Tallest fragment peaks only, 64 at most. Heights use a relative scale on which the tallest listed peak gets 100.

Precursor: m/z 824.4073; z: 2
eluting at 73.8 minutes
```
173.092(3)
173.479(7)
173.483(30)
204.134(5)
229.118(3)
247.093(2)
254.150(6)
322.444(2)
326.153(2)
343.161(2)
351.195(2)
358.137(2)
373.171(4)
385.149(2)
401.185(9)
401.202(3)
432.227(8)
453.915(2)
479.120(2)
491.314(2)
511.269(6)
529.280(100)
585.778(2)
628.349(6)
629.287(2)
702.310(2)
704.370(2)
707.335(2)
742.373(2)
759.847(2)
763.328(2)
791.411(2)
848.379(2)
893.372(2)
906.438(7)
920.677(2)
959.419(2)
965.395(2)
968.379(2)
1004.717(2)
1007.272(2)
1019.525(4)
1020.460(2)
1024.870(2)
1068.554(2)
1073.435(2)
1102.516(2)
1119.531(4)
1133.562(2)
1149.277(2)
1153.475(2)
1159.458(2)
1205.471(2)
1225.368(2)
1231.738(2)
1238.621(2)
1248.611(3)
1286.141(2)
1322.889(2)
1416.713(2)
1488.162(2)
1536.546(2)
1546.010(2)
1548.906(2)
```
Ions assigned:
y5 529.280
y4 432.227
y8 906.438
y6 628.349
b3-H2O 254.150
y2 204.134
b10 1119.531
y9 1019.525
b2 173.092
internal VE 229.118
b4 401.202
internal PPM 326.153
b7 742.373
y10 1133.562
internal VEN 343.161
y7 791.411
b9 1020.460
b6 629.287
internal ENN 358.137
Rank 1: ATVENNLDYVPPMGK
How sure: 0.99
Mods: none
Formula: C72H114N18O24S
Monoisotopic mass: 1646.7974 Da
Mass error: +1.6 ppm
Share of listed intensity explained: 55%
Bond coverage: 10 of 14
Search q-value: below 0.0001
Taxon: Chlamydomonas reinhardtii
Observed mass: 1646.800 Da
Residues the ladder does not order: A1-T2, V3-E4, P12-M13, G14-K15

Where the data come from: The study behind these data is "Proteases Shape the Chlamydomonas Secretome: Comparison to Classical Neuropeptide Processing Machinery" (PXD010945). Source organism: Chlamydomonas reinhardtii. The sample: material: soluble secretome of mating gametes; extract: SDS-PAGE gel slice, tryptic digest. The digestion used trypsin. Mass spectrometer Orbitrap Fusion, fragmentation HCD.